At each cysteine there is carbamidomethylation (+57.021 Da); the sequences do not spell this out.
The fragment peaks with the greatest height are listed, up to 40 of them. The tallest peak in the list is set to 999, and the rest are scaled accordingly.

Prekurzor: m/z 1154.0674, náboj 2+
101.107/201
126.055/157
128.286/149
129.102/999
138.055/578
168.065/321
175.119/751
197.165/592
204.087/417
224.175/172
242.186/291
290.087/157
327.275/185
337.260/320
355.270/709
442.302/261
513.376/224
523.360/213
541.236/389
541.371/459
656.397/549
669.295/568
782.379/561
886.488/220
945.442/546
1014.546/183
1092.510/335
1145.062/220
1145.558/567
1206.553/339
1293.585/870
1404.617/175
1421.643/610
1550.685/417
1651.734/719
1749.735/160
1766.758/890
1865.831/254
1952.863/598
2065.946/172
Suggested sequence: KLISVDTEQSNFYLQN(-17.03)GPDR
Probability: 70%
Other candidates: something unlisted (30%)
Fragment annotation:
101.107,a1+
175.119,y1+
224.175,b2-H2O+
242.186,b2+
327.275,a3+
337.260,b3-H2O+
355.270,b3+
442.302,b4+
513.376,a5+
523.360,b5-H2O+
541.236,y5+
541.371,b5+
656.397,b6+
669.295,y6+
782.379,y7+
886.488,b8+
945.442,y8+
1014.546,b9+
1092.510,y9+
1145.062,prec-H2O++
1145.558,prec-NH3++
1206.553,y10+
1293.585,y11+
1404.617,y12-NH3+
1421.643,y12+
1550.685,y13+
1651.734,y14+
1749.735,y15-NH3+
1766.758,y15+
1865.831,y16+
1952.863,y17+
2065.946,y18+

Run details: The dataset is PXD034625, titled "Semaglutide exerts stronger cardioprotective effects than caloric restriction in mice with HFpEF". The sample was obtained from Mus musculus. Conditions of this sample: material: blood plasma. The proteins were cleaved with trypsin. Tandem mass spectra were obtained by HCD.